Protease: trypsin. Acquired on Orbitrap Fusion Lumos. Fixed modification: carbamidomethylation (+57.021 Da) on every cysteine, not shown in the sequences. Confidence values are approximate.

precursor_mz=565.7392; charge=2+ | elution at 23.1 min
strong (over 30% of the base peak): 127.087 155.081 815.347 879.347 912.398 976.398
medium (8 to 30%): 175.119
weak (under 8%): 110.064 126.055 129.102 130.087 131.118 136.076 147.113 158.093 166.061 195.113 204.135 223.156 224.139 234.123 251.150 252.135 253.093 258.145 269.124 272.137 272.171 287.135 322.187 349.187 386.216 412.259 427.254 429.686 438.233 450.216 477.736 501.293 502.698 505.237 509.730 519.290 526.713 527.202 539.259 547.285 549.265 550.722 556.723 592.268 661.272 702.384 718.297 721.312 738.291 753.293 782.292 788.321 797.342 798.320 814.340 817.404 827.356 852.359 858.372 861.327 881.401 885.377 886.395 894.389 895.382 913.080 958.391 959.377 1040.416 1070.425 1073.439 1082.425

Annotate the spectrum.
127.087 a2 | 155.081 b2 | 158.093 y1-NH3 | 175.119 y1 | 195.113 internal PP | 224.139 a3 | 234.123 b3-H2O | 252.135 b3 | 349.187 b4 | 386.216 y3-CH4SO | 450.216 y3 | 661.272 y5-CH4SO | 718.297 y6-CH4SO | 782.292 y6 | 815.347 y7-CH4SO | 861.327 y7-H2O | 879.347 y7 | 912.398 y8-CH4SO | 958.391 y8-H2O | 959.377 y8-NH3 | 976.398 y8

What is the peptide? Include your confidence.
GPPPGCDQM(ox)R
Probability: 99%

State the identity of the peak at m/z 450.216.
Assignment for m/z 450.216: y3, i.e. the last 3 residues (QMR), charge 1+.

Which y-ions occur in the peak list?
y1, y3, y6, y7 and y8.